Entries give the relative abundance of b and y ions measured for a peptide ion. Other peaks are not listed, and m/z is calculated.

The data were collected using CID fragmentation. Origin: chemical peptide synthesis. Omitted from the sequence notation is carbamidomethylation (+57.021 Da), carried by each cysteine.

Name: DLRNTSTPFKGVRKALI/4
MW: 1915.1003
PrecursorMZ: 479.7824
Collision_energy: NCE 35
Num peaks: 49
193.113 1 b3++
200.811 3 y5+++
229.118 1 b2
245.186 1 y2
250.135 1 b4++
252.841 1 y7+++
295.540 1 y8+++
300.659 5 b5++
300.713 5 y5++
316.223 1 y3
344.175 4 b6++
344.562 4 y9+++
350.247 1 y6++
376.913 63 y10+++
378.758 1 y7++
387.540 1 b10+++
394.698 3 b7++
406.547 1 b11+++
410.596 9 y11+++
443.225 2 b8++
444.318 1 y4
473.289 1 y13+++
499.262 6 b4
511.303 1 y14+++
516.340 4 y9++
516.759 3 b9++
534.302 1 b14+++
557.981 5 b15+++
564.866 100 y10++
595.676 18 b16+++
600.310 8 b5
600.419 8 y5
609.317 1 b11++
615.390 47 y11++
658.852 10 b12++
658.906 10 y12++
687.342 6 b6
699.488 1 y6
709.430 1 y13++
736.902 1 b13++
756.509 2 y7
766.451 1 y14++
788.390 7 b7
844.502 1 y15++
884.604 1 y8
885.442 1 b8
1031.672 1 y9
1032.511 1 b9
1160.606 1 b10

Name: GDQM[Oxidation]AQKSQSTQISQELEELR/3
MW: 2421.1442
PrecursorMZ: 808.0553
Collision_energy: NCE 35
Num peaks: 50
288.203 8 y2
301.114 1 b3
330.190 1 y5++
417.246 13 y3
448.150 2 b4
458.740 2 y7++
495.719 3 b9++
502.256 2 y8++
519.187 3 b5
539.235 2 b10++
546.288 25 y4
558.798 4 y9++
589.759 3 b11++
622.828 3 y10++
647.245 6 b6
653.788 24 b12++
659.372 19 y5
673.352 4 y11++
710.330 46 b13++
716.868 3 y12++
753.846 6 b14++
775.340 7 b7
780.897 3 y13++
788.415 16 y6
817.876 2 b15++
824.413 3 y14++
862.372 3 b8
882.397 21 b16++
888.460 8 y15++
916.473 16 y7
938.939 28 b17++
952.490 4 y16++
988.008 5 y17++
990.431 10 b9
1003.460 100 b18++
1003.505 100 y8
1061.526 2 y18++
1067.981 22 b19++
1077.463 4 b10
1116.589 35 y9
1124.524 54 b20++
1125.555 24 y19++
1178.511 5 b11
1183.069 1 y20++
1244.648 5 y10
1306.569 2 b12
1345.696 1 y11
1419.653 2 b13
1432.728 2 y12
1506.685 1 b14

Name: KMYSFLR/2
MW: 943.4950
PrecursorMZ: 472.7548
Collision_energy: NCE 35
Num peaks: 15
175.119 4 y1
260.143 5 b2
288.203 2 y2
329.157 1 b5++
343.187 1 y5++
385.699 1 b6++
408.707 1 y6++
423.206 3 b3
435.271 5 y3
510.238 1 b4
522.303 17 y4
657.307 1 b5
685.367 84 y5
770.391 3 b6
816.407 100 y6

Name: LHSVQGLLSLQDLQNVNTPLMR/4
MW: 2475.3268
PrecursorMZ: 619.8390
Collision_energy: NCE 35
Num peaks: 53
175.119 1 y1
210.125 1 y3++
219.129 2 b4++
251.150 1 b2
258.652 1 y4++
283.158 1 b5++
306.159 2 y2
309.176 1 y5++
338.182 2 b3
366.197 2 y6++
368.211 20 b7++
419.243 2 y3
424.753 44 b8++
437.251 3 b4
468.269 27 b9++
472.753 7 y8++
516.296 100 y4
524.811 84 b10++
536.782 3 y9++
565.309 5 b5
588.840 68 b11++
593.324 11 y10++
622.331 1 b6
646.354 37 b12++
650.838 5 y11++
702.896 23 b13++
714.867 24 y12++
731.387 7 y6
735.415 21 b7
766.925 11 b14++
771.409 5 y13++
788.422 7 y21+++
814.925 9 y14++
823.947 14 b15++
830.455 3 y7
848.499 15 b8
871.467 4 y15++
873.481 6 b16++
930.502 3 b17++
935.531 8 b9
944.498 2 y8
956.520 1 y17++
981.026 1 b18++
1020.549 1 y18++
1029.553 1 b19++
1048.615 4 b10
1070.083 1 y19++
1072.557 1 y9
1086.095 1 b20++
1113.599 1 y20++
1151.615 1 b21++
1176.674 1 b11
1185.641 1 y10

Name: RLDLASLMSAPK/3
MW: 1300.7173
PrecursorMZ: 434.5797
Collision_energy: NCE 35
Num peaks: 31
147.113 2 y1
158.105 1 y3++
193.113 1 b3++
244.166 14 y2
267.141 11 y5++
270.192 3 b2
285.174 16 b5++
315.203 20 y3
323.683 17 y6++
328.690 20 b6++
367.199 52 y7++
385.219 30 b3
385.232 30 b7++
402.235 69 y4
450.752 28 b8++
459.260 1 y9++
494.268 20 b9++
498.303 25 b4
529.787 11 b10++
533.275 100 y5
569.341 39 b5
573.315 2 y11++
578.313 6 b11++
646.359 11 y6
656.373 22 b6
733.391 22 y7
769.457 21 b7
804.428 1 y8
900.497 1 b8
987.529 1 b9
1058.566 1 b10

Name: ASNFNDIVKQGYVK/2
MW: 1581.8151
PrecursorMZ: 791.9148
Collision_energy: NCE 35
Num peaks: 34
246.181 11 y2
273.119 7 b3
409.245 10 y3
411.248 3 y7++
420.188 14 b4
466.266 37 y4
467.790 6 y8++
495.256 6 b9++
525.303 7 y9++
534.231 9 b5
559.285 9 b10++
582.325 16 y10++
587.796 12 b11++
594.325 47 y5
649.258 22 b6
655.859 38 y11++
669.328 28 b12++
712.880 63 y12++
718.862 26 b13++
722.420 100 y6
756.396 44 y13++
762.342 30 b7
821.488 82 y7
861.410 24 b8
934.572 53 y8
989.505 13 b9
1049.599 42 y9
1117.564 21 b10
1163.642 58 y10
1174.585 7 b11
1310.710 9 y11
1337.648 18 b12
1424.753 3 y12
1436.717 26 b13